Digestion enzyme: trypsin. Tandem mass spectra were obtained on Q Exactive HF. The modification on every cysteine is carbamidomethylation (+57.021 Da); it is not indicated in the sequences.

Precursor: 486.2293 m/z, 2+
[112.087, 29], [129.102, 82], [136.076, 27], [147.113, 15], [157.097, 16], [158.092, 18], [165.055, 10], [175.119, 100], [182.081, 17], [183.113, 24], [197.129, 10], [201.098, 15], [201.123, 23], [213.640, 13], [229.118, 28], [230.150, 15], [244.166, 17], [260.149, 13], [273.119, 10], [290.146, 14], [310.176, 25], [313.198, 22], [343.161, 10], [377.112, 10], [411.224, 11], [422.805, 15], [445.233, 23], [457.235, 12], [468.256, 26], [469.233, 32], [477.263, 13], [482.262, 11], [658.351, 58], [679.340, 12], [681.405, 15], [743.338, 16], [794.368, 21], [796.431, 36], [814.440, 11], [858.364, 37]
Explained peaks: 182.08 y1, 310.18 y2, 411.22 y3, 482.26 y4, 743.34 y6, 858.36 y7, 229.12 b2, 343.16 b3, 679.34 y6-CH4SO, 794.37 y7-CH4SO, 201.12 a2, 377.11 internal-DNM[Oxidation], 136.08 Y immonium
Top candidate: LDNM[Oxidation]ATKY
Est. probability: 0.99
Chemical formula: C41H66N10O15S
Error: +1.1 ppm
Bond coverage: 7 of 7
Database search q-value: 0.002
Residues whose order the peaks leave open: none